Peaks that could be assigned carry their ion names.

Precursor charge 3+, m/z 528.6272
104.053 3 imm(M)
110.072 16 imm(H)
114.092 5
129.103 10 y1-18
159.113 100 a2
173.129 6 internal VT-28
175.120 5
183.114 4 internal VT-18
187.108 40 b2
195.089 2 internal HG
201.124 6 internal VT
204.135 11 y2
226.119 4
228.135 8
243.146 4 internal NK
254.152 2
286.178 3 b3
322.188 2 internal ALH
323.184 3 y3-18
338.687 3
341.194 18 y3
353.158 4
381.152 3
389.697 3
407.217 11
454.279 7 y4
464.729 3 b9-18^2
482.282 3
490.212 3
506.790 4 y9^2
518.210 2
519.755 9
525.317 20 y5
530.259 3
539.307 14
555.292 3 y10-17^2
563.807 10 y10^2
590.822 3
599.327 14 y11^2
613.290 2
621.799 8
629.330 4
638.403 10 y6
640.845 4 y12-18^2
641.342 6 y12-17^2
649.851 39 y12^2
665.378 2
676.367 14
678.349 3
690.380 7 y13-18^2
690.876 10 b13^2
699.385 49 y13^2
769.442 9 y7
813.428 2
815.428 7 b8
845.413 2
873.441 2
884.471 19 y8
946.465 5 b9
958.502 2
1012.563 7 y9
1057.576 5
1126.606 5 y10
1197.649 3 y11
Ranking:
- SVVTANKDMIALHGK: 99%
Modifications: none
Molecular formula: C68H118N20O21S
Calculated monoisotopic mass: 1582.8501 Da
Precursor mass error: +6.1 ppm
Cleavages seen: 12 of 14
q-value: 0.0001
From protein: Homoserine dehydrogenase (SAMN02745219_03400, A0A1M6MCQ2)
Order not shown by the fragments: S1-V2, G14-K15

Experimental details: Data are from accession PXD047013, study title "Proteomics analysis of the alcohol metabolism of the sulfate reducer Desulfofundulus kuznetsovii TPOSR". The origin of the sample is Desulfofundulus sp. TPOSR. Recorded for this sample: strain: TPOSR (DSM 110707); genome: GCF_011393055.1; material: cells; treatment: lactate (20 mM) as electron donor; time: mid-exponential phase. Proteins were subjected to digestion with trypsin. MS2 spectra: HCD, acquired on Orbitrap Exploris 480.